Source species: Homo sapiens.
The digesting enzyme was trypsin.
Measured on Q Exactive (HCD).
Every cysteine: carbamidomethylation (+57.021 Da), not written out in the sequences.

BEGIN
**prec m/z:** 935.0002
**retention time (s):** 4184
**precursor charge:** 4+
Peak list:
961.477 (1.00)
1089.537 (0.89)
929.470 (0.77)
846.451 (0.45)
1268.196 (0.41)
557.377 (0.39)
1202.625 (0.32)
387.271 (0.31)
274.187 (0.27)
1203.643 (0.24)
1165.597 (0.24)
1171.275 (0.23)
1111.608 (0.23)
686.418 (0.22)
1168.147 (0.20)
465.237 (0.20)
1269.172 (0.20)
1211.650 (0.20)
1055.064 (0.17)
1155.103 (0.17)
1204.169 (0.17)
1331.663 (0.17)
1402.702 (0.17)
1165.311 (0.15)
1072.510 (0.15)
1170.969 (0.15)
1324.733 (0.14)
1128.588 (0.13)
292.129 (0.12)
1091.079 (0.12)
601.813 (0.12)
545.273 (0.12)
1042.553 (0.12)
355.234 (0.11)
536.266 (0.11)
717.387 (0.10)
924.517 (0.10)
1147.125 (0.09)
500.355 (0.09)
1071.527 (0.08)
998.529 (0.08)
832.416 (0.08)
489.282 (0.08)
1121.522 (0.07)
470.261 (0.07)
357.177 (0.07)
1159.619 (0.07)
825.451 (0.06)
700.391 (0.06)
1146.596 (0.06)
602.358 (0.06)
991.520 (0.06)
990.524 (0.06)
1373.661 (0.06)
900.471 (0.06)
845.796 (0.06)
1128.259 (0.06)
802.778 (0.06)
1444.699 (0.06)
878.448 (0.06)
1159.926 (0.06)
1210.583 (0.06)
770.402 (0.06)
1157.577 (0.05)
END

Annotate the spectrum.
274.187 is y_2, 355.234 is b_3, 357.177 is internal-LQD, 387.271 is y_3, 470.261 is b_4, 500.355 is y_4, 536.266 is y_9-H2O++, 545.273 is y_9++, 557.377 is y_5, 601.813 is y_10++, 686.418 is y_6, 802.778 is b_22+++, 825.451 is b_8, 845.796 is b_23+++, 846.451 is y_7, 924.517 is b_9, 961.477 is y_8, 1055.064 is b_19++, 1071.527 is y_9-H2O, 1072.510 is y_9-NH3, 1089.537 is y_9, 1111.608 is b_20++, 1128.259 is y_30+++, 1128.588 is y_30+++ 13C, 1168.147 is b_21++, 1202.625 is y_10, 1268.196 is b_23++, 1324.733 is b_24++, 1331.663 is y_11, 1402.702 is y_12

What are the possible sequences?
{"ILQDGGLQVVEKQNLSKEELIAELQDCEGLIVR": 0.99}